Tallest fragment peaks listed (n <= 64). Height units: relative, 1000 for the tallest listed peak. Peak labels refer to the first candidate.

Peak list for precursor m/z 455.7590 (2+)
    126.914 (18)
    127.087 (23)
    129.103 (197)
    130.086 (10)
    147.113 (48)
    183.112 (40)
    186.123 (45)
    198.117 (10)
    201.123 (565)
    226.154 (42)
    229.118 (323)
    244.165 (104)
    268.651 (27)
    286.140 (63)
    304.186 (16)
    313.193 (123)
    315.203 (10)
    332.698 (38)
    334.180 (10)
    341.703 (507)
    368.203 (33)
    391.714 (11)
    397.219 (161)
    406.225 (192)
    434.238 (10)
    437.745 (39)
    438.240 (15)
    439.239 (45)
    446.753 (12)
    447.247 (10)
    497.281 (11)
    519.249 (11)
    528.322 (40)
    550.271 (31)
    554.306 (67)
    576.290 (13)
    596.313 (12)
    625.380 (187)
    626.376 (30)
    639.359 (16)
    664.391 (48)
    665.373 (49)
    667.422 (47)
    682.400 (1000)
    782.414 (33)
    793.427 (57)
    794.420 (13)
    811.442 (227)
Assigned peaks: 147.113 -> y(1) +K | 244.165 -> y(2) +P | 315.203 -> y(3) +A | 528.322 -> y(5) +GR | 625.380 -> y(6) +P | 313.193 -> y(6)++ | 682.400 -> y(7) +G | 341.703 -> y(7)++ | 811.442 -> y(8) +E | 406.225 -> y(8)++ | 229.118 -> b(2) +VE | 286.140 -> b(3) +G | 596.313 -> b(6) +PGR | 334.180 -> b(7)++ +A | 129.103 -> y(1)-H2O | 130.086 -> y(1)-NH3 | 226.154 -> y(2)-H2O | 665.373 -> y(7)-NH3 | 793.427 -> y(8)-H2O | 794.420 -> y(8)-NH3 | 397.219 -> y(8)-H2O++ | 201.123 -> a(2) | 446.753 -> precursor-H2O++ | 447.247 -> precursor-NH3++ | 368.203 -> int(GPGR)
Top candidate: VEGPGRAPK
Confidence: near certain
PTMs: none | Theoretical neutral mass: 909.5032 Da | Mass error: +0.3 ppm | Bond coverage: 7 of 8 | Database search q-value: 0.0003 | Measured neutral mass: 909.503 Da

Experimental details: The digest was prepared with trypsin. For these spectra the fragmentation method was HCD.